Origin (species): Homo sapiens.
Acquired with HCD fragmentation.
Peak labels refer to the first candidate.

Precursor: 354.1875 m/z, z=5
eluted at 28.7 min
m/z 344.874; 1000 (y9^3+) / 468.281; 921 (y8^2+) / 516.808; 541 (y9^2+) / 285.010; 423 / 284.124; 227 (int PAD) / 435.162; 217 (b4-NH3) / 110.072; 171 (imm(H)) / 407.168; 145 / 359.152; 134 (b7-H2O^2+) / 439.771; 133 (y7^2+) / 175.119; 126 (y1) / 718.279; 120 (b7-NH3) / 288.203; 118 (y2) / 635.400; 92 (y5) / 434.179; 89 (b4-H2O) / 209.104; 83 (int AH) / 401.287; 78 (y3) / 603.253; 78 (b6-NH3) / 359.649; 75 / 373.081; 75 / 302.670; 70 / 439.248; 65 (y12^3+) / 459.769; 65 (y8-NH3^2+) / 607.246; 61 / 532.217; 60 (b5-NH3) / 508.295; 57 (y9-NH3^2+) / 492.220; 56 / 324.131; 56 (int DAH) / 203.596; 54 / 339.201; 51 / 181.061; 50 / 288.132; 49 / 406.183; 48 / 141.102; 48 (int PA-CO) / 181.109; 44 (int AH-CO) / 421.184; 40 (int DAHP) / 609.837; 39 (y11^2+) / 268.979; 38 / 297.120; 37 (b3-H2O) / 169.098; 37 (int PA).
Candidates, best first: {"QDAHPADPGSRPHLIR": 0.99}
Mods: none | Formula: C75H119N27O23 | Calculated mass: 1765.8972 Da | Protein match: Myelin basic protein (MBP, P02686) | Measured neutral mass: 1765.901 Da